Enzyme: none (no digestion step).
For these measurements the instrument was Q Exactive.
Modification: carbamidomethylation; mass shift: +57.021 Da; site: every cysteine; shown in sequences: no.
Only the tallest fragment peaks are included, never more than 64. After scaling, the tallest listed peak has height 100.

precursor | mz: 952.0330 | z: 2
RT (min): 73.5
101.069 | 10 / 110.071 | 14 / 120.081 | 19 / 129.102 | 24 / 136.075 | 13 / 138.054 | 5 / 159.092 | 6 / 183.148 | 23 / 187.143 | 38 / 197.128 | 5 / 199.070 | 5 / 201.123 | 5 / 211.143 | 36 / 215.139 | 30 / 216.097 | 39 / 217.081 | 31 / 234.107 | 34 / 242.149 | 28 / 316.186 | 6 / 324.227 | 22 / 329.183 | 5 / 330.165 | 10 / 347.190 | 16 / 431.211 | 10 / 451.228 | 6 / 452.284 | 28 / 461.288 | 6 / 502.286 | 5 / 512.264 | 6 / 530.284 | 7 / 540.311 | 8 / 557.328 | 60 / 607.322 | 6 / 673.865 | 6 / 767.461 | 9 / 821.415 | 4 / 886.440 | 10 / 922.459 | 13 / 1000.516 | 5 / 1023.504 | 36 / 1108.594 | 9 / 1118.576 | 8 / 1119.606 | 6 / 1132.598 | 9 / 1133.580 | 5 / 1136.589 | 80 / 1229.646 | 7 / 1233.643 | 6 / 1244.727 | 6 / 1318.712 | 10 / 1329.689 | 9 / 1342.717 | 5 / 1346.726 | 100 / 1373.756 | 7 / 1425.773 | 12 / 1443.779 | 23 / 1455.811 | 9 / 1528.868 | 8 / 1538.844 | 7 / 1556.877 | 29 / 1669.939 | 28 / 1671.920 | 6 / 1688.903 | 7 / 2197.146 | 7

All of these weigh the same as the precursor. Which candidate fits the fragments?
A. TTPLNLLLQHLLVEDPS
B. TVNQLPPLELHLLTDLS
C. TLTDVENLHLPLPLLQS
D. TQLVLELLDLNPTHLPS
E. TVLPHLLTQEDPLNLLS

Choice C (TLTDVENLHLPLPLLQS). Count of matched b and y ions: 1 for A, 1 for B, 21 for C, 1 for D and 1 for E.

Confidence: 0.99
Marked peaks: 101.069 (Q immonium), 110.071 (H immonium), 183.148 (internal-LP-CO), 187.143 (a2), 197.128 (b2-H2O), 211.143 (internal-LP), 215.139 (b2), 216.097 (y2-H2O), 217.081 (y2-NH3), 234.107 (y2), 242.149 (internal-LQ), 316.186 (b3), 324.227 (internal-LPL), 329.183 (y3-H2O), 330.165 (y3-NH3), 347.190 (y3), 431.211 (b4), 452.284 (internal-PLLQ), 461.288 (internal-LHLP), 502.286 (a5), 512.264 (b9^2), 530.284 (b5), 557.328 (y5), 673.865 (b12^2), 767.461 (y7), 886.440 (b8), 1023.504 (b9), 1108.594 (a10), 1118.576 (b10-H2O), 1136.589 (b10), 1233.643 (b11), 1244.727 (y11), 1329.689 (b12-NH3), 1346.726 (b12), 1373.756 (y12), 1425.773 (b13-H2O), 1443.779 (b13), 1455.811 (y13-NH3), 1528.868 (a14), 1538.844 (b14-H2O), 1556.877 (b14), 1669.939 (b15), 1688.903 (y15)